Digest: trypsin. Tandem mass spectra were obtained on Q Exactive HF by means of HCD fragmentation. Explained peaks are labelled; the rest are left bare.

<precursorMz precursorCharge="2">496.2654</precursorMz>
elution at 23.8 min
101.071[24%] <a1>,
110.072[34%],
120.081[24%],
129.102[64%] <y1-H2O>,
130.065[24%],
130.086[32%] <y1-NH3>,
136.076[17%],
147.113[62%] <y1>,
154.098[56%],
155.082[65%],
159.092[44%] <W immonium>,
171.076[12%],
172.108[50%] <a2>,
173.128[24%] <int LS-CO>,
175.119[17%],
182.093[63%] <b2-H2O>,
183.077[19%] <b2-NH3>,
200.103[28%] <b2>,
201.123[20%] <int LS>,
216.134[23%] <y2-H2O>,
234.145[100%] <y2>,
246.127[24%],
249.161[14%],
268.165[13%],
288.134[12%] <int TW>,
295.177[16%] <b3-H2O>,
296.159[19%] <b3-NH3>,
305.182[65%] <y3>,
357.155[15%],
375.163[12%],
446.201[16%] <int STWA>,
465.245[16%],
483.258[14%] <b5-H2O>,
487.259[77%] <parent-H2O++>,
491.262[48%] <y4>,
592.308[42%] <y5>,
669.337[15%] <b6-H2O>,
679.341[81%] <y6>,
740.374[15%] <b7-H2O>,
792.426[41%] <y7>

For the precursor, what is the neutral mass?
The value is 990.516 Da, the product of (m/z − 1.00728) and 2.

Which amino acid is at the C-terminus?
Lysine (K).

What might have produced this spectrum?
QALSTWASK
Est. probability: 99%
Competing matches: none found